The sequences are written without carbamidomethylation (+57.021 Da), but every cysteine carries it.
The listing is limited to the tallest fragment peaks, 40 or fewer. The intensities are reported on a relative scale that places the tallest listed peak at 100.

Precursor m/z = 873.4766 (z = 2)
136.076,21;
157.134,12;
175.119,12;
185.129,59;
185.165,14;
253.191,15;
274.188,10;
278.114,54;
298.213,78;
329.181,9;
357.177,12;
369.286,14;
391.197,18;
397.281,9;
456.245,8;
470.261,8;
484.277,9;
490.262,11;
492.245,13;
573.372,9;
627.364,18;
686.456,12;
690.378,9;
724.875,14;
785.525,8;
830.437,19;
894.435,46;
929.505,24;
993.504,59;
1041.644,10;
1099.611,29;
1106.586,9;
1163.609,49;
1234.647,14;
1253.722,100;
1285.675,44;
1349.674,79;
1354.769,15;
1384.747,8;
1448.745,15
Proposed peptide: IALVN[Deamidated]AGIVGM[Oxidation]TVSEVR
Probability correct: 99%
Modified residues: deamidation on N5 and oxidation on M11; Chemical formula: C75H132N20O25S; Theoretical neutral mass: 1744.9393 Da; Precursor error: -0.4 ppm; Share of listed intensity explained: 65%; Bonds covered: 12 of 16; Protein match: Nitrogen regulatory protein P-II (glnB, Q55247); Location: 18-34; Measured neutral mass: 1744.939 Da; Order not fixed by the main ion series: I1-A2, G10-M11, T12-V13, S14-E15
Fragment annotation: 175.119 = y1, 274.188 = y2, 490.262 = y4, 690.378 = y6, 894.435 = y8, 993.504 = y9, 1106.586 = y10, 1163.609 = y11, 1234.647 = y12, 1349.674 = y13, 1448.745 = y14, 724.875 = y14++, 185.129 = b2, 298.213 = b3, 397.281 = b4, 830.437 = y8-CH4SO, 929.505 = y9-CH4SO, 1099.611 = y11-CH4SO, 1285.675 = y13-CH4SO, 1384.747 = y14-CH4SO, 157.134 = a2, 369.286 = a4, 357.177 = int N[Deamidated]AGI

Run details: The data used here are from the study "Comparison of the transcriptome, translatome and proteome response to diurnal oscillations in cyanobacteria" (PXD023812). Sampled organism(s): Synechocystis sp. PCC 6803 substr. GT-I. The proteins had been digested by trypsin. Acquired on Q Exactive HF with HCD.